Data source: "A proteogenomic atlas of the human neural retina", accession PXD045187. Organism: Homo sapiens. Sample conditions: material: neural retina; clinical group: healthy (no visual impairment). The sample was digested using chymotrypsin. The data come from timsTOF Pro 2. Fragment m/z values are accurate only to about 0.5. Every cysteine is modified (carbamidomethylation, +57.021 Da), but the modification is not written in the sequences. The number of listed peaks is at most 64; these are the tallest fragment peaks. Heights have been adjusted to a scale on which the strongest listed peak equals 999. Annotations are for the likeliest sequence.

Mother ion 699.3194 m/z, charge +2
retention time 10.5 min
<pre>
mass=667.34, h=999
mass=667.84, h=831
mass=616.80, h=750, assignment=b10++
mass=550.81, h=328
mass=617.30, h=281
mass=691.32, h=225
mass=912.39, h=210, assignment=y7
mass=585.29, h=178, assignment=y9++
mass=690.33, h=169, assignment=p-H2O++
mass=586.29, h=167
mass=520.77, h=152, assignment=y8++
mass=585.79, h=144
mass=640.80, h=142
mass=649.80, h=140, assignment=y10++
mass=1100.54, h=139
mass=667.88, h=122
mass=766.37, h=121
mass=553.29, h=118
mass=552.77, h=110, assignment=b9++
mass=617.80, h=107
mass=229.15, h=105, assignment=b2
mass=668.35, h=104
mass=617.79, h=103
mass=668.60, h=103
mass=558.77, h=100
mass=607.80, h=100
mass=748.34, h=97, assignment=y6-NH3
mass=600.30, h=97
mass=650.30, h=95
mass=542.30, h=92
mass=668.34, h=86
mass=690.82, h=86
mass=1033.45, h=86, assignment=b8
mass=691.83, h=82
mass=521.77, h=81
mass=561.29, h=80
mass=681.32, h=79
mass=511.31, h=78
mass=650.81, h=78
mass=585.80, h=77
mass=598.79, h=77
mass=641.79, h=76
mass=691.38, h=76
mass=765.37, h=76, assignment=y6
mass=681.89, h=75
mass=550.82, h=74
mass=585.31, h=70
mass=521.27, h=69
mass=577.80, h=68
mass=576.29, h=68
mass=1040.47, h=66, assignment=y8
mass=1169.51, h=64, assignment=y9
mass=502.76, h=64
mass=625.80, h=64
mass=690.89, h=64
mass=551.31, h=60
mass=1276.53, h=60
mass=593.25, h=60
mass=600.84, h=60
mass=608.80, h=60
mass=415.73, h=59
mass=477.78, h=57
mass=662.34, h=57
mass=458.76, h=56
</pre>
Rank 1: VEEKM[Oxidation]ERDAQF (prob. 0.99)
Modified residues: oxidation on M5
Formula: C58H92N16O22S
Monoisotopic mass: 1396.6293 Da
Explained intensity: 25%
Bonds covered: 8 of 10
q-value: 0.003
Protein match: Complexin-3 (CPLX3, Q8WVH0)
Organism: Homo sapiens
Order taken from the database: E6-D8